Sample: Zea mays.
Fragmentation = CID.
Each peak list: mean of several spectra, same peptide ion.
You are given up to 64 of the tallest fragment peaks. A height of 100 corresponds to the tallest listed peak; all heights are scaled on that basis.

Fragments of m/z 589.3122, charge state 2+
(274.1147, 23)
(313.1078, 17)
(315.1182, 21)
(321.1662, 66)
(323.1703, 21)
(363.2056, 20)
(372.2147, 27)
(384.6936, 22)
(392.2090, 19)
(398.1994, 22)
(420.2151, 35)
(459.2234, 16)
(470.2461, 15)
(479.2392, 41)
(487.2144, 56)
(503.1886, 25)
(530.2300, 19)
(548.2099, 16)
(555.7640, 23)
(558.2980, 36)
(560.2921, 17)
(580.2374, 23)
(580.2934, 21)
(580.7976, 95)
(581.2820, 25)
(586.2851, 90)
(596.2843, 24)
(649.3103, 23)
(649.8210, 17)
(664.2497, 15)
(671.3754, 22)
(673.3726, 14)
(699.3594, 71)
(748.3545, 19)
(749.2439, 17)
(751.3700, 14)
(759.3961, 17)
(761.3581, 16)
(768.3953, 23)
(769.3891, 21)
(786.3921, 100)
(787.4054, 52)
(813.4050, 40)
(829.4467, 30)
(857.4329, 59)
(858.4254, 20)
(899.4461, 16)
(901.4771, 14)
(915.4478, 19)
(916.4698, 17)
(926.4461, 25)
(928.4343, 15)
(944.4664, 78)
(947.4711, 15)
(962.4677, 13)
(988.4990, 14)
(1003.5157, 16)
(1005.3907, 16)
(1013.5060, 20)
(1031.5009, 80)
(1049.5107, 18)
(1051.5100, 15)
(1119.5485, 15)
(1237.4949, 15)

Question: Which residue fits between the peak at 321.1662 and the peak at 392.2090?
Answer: Peak-to-peak difference 71.0428; matches alanine (A), residue mass 71.0371.

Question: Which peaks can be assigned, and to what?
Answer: 321.1662 y3+ | 392.2090 y4+ | 479.2392 y5+ | 487.2144 b4+ | 586.2851 b5+ | 699.3594 b6+ | 786.3921 b7+ | 857.4329 b8+ | 944.4664 b9+ | 1031.5009 b10+ | 673.3726 y7-H2O+ | 787.4054 y8-H2O+ | 1003.5157 y10-H2O+ | 768.3953 b7-H2O+ | 769.3891 b7-NH3+ | 384.6936 b7-H2O++ | 420.2151 b8-H2O++ | 926.4461 b9-H2O+ | 1013.5060 b10-H2O+ | 459.2234 a4+ | 558.2980 a5+ | 671.3754 a6+ | 829.4467 a8+ | 916.4698 a9+ | 580.2934 prec-H2O++ | 580.7976 prec-NH3++ | 858.4254 b8+ iso1

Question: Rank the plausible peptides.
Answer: RESNVLSASSK - 99%

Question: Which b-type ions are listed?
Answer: b4, b5, b6, b7, b8, b9 and b10.

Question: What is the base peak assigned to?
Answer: The peak at m/z 786.3921 belongs to b7+, i.e. the first 7 residues (RESNVLS), charge 1+.

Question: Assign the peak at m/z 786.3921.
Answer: That peak, m/z 786.3921, is b7+: the first 7 residues (RESNVLS), charge 1+.